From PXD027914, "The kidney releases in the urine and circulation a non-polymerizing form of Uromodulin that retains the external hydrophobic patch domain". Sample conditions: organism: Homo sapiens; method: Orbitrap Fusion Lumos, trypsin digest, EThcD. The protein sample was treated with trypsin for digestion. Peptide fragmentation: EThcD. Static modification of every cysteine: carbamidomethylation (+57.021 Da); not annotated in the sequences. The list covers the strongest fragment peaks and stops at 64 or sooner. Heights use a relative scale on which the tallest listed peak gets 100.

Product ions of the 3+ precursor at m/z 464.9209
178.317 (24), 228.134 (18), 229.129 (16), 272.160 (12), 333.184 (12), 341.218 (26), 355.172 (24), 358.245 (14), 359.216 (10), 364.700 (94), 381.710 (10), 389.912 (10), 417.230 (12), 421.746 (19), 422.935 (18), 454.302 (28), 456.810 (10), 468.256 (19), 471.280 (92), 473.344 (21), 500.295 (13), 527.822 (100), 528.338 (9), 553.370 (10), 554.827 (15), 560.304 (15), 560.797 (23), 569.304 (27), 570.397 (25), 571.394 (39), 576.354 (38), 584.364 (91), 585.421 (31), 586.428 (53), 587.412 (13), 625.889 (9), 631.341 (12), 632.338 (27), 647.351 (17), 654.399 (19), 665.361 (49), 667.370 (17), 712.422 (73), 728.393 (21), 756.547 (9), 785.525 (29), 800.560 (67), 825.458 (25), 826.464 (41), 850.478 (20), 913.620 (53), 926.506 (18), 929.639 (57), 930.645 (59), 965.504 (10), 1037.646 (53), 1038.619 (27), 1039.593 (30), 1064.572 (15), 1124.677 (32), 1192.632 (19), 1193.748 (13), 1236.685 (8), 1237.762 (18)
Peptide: AEHLTLPADVQAK (confidence 99%)
Chemical formula: C61H101N17O20 | Calculated mass: 1391.7409 Da | Precursor mass error: -0.0 ppm | Intensity explained: 28% | Neutral mass: 1391.741 Da
Identified fragments:
y7++ 364.700
b6 665.361
z8+H 826.464
z10 1039.593
c12++ 632.338
c5 569.304
z8 825.458
c3 355.172
y7 728.393
c8 850.478
c4 468.256
c11 1192.632
z9 926.506
b6-H2O 647.351
c10 1064.572
y5 560.304
b6++ 333.184
y6 631.341
b8++ 417.230
b7++ 381.710
c9 965.504
Likely interfering peptide: AGVLIVNKPQSLR (3+), giving b3 228.134, b4 341.218, b5 454.302, b6 553.370